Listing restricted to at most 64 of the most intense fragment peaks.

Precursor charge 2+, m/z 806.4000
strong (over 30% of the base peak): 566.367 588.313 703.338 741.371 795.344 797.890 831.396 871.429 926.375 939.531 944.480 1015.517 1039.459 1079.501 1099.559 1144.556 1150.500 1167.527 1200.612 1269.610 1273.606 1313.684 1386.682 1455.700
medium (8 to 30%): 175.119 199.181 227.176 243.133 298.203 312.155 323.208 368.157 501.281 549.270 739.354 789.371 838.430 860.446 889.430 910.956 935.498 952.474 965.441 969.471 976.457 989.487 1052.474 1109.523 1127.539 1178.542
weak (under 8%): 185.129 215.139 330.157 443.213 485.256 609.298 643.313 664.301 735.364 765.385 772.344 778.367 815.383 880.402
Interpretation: RWPSVDEVGTFYR (very strong, 99%)
Mods: none
Mass error: +0.8 ppm
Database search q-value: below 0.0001
Protein: Eukaryotic translation initiation factor 3 subunit L (BN1205_020700, B9PFX5)
Precursor neutral mass: 1610.785 Da
Order taken from the database: P3-D6, E7-V8, G9-T10, F11-Y12
Annotated peaks:
- y1, 175.119
- y3, 485.256
- y5, 643.313
- y7, 871.429
- y11, 1269.610
- y12, 1455.700
- b6, 741.371
- b8, 969.471
- b10, 1127.539
- b10-H2O, 1109.523
- a10, 1099.559
- parent-NH3++, 797.890
Another precursor seems to contribute: LLLEEALQDSPQTR, charge 2, m/z 806.93; its peaks: b2 227.176, y4 501.281, y5 588.313, y6 703.338, y7 831.396, y8 944.480, y9 1015.517, y10 1144.556, y11 1273.606, y12 1386.682

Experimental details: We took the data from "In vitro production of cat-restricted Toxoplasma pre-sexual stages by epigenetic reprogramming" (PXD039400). The study's record names Homo sapiens and Toxoplasma gondii RH. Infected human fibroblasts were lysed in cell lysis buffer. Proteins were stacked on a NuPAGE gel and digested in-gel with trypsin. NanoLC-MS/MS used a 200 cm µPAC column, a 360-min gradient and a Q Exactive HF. Conditions of this sample: strain: RH AP2XII-1 mAID / AP2XI-2 mAID; material: infected human foreskin fibroblast cells; genotype: AP2XII-1 and AP2XI-2 conditional double knockdown (auxin-inducible degron); treatment: indole-3-acetic acid (AP2 depletion); time: 48 h; medium: DMEM with 10% fetal bovine serum. The peptides come from proteins digested with trypsin. Instrument: Q Exactive HF.